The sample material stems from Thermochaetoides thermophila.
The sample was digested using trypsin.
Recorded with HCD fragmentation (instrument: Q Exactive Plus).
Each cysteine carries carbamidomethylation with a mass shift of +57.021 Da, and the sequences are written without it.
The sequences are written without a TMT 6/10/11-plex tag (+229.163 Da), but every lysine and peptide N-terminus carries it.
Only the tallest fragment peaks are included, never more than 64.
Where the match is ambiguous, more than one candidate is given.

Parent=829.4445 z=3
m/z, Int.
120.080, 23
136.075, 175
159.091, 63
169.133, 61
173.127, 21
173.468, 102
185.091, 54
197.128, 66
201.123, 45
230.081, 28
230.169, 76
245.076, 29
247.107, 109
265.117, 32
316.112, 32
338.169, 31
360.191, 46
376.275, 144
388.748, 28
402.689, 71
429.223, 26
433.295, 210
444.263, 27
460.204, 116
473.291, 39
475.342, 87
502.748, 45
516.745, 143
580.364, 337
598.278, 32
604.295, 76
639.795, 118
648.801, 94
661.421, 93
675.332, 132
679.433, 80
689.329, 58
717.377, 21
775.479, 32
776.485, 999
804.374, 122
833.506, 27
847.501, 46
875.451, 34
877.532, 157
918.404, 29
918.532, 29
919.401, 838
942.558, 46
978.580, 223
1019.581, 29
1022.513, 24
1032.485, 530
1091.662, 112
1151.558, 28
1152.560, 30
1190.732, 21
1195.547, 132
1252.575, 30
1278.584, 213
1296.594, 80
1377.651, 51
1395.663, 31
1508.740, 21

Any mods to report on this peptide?
No, none.

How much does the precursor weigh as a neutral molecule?
(m/z − 1.00728) × 3 = 2485.312 Da.

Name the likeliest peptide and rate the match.
DVCAEDIYTVLTTPVFGK
Match confidence: 0.99
Alternative assignments: n/a

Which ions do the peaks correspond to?
y5 at 776.485 | b6 at 919.401 | b7 at 1032.485 | y3 at 580.364 | y7 at 978.580 | b9-18 at 1278.584 | y2 at 433.295 | Imm-Y at 136.075 | y6 at 877.532 | y1 at 376.275 | b4 at 675.332 | b8 at 1195.547 | b5 at 804.374 | y8 at 1091.662 | YT-18 internal at 247.107 | y4-18 at 661.421 | y4 at 679.433 | b9 at 1296.594 | b3 at 604.295 | intact tag at 230.169 | PV internal at 197.128 | PV-28 internal at 169.133 | b10-18 at 1377.651 | TV internal at 201.123 | YT internal at 265.117 | AED internal at 316.112 | b10 at 1395.663 | ED internal at 245.076 | y5^2 at 388.748 | b2 at 444.263 | Imm-F at 120.080 | b11 at 1508.740 | y9 at 1190.732 | TV-28 internal at 173.127

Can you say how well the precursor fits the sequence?
Theory gives m/z 829.4466; the error is then -2.5 ppm.